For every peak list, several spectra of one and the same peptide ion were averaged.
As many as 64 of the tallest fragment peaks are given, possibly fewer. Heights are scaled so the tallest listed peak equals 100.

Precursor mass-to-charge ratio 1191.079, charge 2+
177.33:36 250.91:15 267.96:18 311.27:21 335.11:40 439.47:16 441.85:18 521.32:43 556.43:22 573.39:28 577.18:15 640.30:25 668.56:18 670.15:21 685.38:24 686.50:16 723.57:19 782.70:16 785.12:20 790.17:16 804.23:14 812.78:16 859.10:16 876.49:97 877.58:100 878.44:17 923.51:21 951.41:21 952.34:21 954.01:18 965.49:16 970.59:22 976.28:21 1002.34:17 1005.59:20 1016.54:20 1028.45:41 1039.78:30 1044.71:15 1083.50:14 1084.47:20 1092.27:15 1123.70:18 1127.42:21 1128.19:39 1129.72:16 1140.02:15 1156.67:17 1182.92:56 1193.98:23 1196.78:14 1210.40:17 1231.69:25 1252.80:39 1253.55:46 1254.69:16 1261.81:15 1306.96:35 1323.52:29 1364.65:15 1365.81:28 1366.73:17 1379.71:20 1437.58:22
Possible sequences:
- AKQDLEMEALTFKPEEWGMK - 90%
Molecular formula: C106H165N25O33S2 | Monoisotopic mass: 2380.1443 Da | Bond coverage: 7 of 19 | Protein match: NADH-quinone oxidoreductase subunit C/D (nuoC, P33599) | Position in protein: 184-203 | Organism: Escherichia coli | Residues whose order the peaks leave open: A1-L5, M7-A9, T11-K13, P14-E16, G18-K20
Identified fragments:
177.33 36 unassigned
250.91 15 unassigned
267.96 18 unassigned
311.27 21 b3-NH3
335.11 40 y3
439.47 16 unassigned
441.85 18 unassigned
521.32 43 y4
556.43 22 b5
573.39 28 unassigned
577.18 15 unassigned
640.30 25 unassigned
668.56 18 unassigned
670.15 21 unassigned
685.38 24 b6
686.50 16 unassigned
723.57 19 unassigned
782.70 16 unassigned
785.12 20 unassigned
790.17 16 unassigned
804.23 14 unassigned
812.78 16 unassigned
859.10 16 unassigned
876.49 97 y7
877.58 100 unassigned
878.44 17 unassigned
923.51 21 unassigned
951.41 21 unassigned
952.34 21 unassigned
954.01 18 unassigned
965.49 16 unassigned
970.59 22 unassigned
976.28 21 unassigned
1002.34 17 unassigned
1005.59 20 unassigned
1016.54 20 b9
1028.45 41 unassigned
1039.78 30 unassigned
1044.71 15 unassigned
1083.50 14 unassigned
1084.47 20 unassigned
1092.27 15 unassigned
1123.70 18 unassigned
1127.42 21 unassigned
1128.19 39 unassigned
1129.72 16 b10
1140.02 15 unassigned
1156.67 17 unassigned
1182.92 56 unassigned
1193.98 23 unassigned
1196.78 14 unassigned
1210.40 17 unassigned
1231.69 25 unassigned
1252.80 39 y10
1253.55 46 unassigned
1254.69 16 unassigned
1261.81 15 unassigned
1306.96 35 unassigned
1323.52 29 unassigned
1364.65 15 unassigned
1365.81 28 y11
1366.73 17 y11 13C
1379.71 20 unassigned
1437.58 22 unassigned

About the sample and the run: Organism: Escherichia coli. The peptide ions were fragmented by HCD. Fragment tolerance: 0.5 m/z.